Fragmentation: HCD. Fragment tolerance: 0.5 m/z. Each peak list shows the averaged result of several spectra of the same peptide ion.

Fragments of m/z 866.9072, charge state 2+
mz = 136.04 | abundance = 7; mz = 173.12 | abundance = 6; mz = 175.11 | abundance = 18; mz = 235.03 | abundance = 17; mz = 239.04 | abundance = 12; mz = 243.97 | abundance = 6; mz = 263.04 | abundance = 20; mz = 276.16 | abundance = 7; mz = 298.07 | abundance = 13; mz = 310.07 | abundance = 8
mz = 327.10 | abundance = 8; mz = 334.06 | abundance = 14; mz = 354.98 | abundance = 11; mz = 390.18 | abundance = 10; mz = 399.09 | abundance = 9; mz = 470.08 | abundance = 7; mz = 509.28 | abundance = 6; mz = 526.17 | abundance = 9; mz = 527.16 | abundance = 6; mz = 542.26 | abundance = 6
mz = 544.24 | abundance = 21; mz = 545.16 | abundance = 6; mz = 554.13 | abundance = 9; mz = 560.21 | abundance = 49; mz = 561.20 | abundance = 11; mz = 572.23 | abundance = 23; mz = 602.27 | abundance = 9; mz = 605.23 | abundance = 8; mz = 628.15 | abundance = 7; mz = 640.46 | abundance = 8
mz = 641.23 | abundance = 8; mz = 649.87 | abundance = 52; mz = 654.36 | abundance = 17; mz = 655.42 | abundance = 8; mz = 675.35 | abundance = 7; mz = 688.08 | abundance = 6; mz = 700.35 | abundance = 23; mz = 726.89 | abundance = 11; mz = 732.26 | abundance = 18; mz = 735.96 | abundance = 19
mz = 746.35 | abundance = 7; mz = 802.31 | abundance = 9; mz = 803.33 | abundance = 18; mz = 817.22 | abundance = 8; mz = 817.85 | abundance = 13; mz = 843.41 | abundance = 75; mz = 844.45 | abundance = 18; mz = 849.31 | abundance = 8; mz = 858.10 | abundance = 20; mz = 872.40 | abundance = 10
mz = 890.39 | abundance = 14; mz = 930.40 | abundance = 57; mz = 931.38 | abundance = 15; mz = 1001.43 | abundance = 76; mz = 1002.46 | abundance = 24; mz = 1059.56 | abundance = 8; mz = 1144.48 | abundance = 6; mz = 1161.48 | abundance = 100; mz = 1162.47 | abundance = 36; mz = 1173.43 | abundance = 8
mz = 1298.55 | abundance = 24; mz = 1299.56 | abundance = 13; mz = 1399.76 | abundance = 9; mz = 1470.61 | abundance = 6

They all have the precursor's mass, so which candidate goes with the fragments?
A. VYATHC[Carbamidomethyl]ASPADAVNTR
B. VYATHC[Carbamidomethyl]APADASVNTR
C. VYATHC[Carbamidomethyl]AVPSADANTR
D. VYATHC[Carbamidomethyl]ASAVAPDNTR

A

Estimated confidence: confident, 99%
Explained peaks:
| m/z | ion |
|---|---|
| 175.11 | y1+ |
| 276.16 | y2+ |
| 390.18 | y3+ |
| 560.21 | y5+ |
| 675.35 | y6+ |
| 746.35 | y7+ |
| 843.41 | y8+ |
| 930.40 | y9+ |
| 1001.43 | y10+ |
| 1161.48 | y11+ |
| 1298.55 | y12+ |
| 649.87 | y12++ |
| 1399.76 | y13+ |
| 700.35 | y13++ |
| 1470.61 | y14+ |
| 735.96 | y14++ |
| 817.85 | y15++ |
| 263.04 | b2+ |
| 334.06 | b3+ |
| 572.23 | b5+ |
| 732.26 | b6+ |
| 803.33 | b7+ |
| 890.39 | b8+ |
| 1173.43 | b11+ |
| 542.26 | y5-H2O+ |
| 1144.48 | y11-NH3+ |
| 726.89 | y14-H2O++ |
| 554.13 | b5-H2O+ |
| 872.40 | b8-H2O+ |
| 235.03 | a2+ |
| 544.24 | a5+ |
| 858.10 | parent-H2O++ |
| 136.04 | imm(Y) |
| 561.20 | y5+ isotope |
| 844.45 | y8+ isotope |
| 931.38 | y9+ isotope |
| 1002.46 | y10+ isotope |
| 1162.47 | y11+ isotope |
| 1299.56 | y12+ isotope |